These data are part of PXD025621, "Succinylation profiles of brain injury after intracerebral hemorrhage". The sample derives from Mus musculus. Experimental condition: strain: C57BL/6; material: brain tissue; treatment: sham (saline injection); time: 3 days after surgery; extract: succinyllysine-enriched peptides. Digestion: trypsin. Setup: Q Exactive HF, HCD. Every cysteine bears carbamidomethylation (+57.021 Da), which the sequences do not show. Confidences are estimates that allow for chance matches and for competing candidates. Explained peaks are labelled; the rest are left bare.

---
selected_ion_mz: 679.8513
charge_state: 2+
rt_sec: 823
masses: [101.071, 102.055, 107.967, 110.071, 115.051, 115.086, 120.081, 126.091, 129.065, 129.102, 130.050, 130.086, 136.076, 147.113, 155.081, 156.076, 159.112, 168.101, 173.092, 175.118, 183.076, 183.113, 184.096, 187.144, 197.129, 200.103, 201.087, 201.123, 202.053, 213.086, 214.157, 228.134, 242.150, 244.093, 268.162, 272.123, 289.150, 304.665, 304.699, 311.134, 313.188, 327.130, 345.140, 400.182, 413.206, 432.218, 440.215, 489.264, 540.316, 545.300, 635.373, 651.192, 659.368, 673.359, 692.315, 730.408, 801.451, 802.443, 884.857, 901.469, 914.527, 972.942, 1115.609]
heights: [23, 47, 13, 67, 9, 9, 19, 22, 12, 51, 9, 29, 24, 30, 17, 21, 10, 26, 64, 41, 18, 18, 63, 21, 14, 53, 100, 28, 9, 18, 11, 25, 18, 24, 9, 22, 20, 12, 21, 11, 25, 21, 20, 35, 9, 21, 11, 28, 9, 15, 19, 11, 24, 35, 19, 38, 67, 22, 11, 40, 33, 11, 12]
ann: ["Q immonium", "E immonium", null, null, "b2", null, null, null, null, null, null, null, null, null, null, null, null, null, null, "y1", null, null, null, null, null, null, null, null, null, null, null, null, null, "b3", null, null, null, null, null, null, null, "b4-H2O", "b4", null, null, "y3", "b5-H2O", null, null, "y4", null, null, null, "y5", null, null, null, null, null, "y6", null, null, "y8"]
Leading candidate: GGETIK[Succinyl]QLQER 99%
PTMs: succinylation on K6 | Calculated monoisotopic mass: 1357.6838 Da | Mass error: +3.2 ppm | Bonds covered: 8 of 10 | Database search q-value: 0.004